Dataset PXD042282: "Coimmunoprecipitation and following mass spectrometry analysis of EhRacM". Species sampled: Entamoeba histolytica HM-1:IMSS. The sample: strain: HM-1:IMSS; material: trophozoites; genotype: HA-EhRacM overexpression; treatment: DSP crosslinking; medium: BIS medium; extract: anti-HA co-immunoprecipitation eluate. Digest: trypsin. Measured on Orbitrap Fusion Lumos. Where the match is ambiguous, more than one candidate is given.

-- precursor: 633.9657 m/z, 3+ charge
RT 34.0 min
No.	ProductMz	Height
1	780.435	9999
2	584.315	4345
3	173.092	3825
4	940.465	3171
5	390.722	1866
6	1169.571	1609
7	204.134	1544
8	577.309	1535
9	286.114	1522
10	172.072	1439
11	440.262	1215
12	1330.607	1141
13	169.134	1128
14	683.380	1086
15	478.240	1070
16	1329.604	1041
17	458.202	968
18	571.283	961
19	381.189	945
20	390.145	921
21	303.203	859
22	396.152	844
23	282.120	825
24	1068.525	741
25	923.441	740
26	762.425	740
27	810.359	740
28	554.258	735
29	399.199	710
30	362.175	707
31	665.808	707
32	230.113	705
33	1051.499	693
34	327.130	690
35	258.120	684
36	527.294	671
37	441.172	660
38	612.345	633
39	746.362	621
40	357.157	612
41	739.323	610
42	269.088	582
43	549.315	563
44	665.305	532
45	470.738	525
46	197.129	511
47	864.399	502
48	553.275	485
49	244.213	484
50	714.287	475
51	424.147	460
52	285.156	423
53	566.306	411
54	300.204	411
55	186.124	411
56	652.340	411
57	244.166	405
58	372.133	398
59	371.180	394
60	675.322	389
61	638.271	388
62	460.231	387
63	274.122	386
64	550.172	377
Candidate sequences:
1. TANGNIC(cam)TQC(cam)PVGSHVGK (99%)
Calculated mass: 1898.8727 Da
Error: +1.3 ppm
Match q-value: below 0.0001
Precursor neutral mass: 1898.875 Da
Stretches of unproven order: T1-A2, N3-N5, G17-K18
What each peak is:
- 169.134: internal-PV-CO
- 172.072: internal-NG
- 173.092: b2
- 186.124: y2-H2O
- 197.129: internal-PV
- 204.134: y2
- 230.113: internal-TQ
- 274.122: internal-IC(cam)
- 282.120: internal-GSH
- 285.156: internal-GNI
- 286.114: internal-NGN
- 303.203: y3
- 327.130: b4-NH3
- 357.157: internal-C(cam)PV
- 372.133: internal-C(cam)TQ-H2O
- 381.189: internal-VGSH
- 390.145: internal-C(cam)TQ
- 390.722: y8^2+
- 399.199: internal-NGNI
- 440.262: y4
- 441.172: b5-NH3
- 458.202: b5
- 470.738: y9^2+
- 478.240: internal-PVGSH
- 527.294: y5
- 550.172: internal-C(cam)TQC(cam)
- 553.275: b6-H2O
- 554.258: b6-NH3
- 566.306: y6-H2O
- 571.283: b6
- 577.309: internal-PVGSHV
- 584.315: y6
- 665.305: y12^2+
- 665.808: y12^2+ iso1
- 683.380: y7
- 714.287: b7-NH3
- 762.425: y8-H2O
- 780.435: y8
- 864.399: y16^2+
- 923.441: y9-NH3
- 940.465: y9
- 1051.499: y10-NH3
- 1068.525: y10
- 1169.571: y11
- 1329.604: y12
- 1330.607: y12 iso1